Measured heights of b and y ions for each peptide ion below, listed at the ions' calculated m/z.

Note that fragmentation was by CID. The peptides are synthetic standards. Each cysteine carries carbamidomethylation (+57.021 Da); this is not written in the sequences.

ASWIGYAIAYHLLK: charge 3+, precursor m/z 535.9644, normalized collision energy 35
159.076	4	b2
345.156	6	b3
373.281	2	y3
429.266	1	y7^2+
458.240	10	b4
464.784	3	y8^2+
510.340	2	y4
546.316	3	y9^2+
574.827	46	y10^2+
631.369	46	y11^2+
673.403	4	y5
673.848	3	b12^2+
724.408	100	y12^2+
730.390	2	b13^2+
744.440	3	y6
767.924	15	y13^2+

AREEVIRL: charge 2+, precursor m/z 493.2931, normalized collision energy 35
228.146	17	b2
288.203	8	y2
357.188	8	b3
401.287	17	y3
427.746	100	b7^2+
486.231	33	b4
500.355	33	y4
585.299	33	b5
629.398	25	y5
698.383	42	b6
758.441	50	y6

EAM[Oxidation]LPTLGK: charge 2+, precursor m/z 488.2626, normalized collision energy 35
201.087	1	b2
204.134	9	y2
317.218	4	y3
348.122	2	b3
388.223	6	y7^2+
418.266	3	y4
423.741	2	y8^2+
461.206	6	b4
515.319	100	y5
628.403	13	y6
775.438	3	y7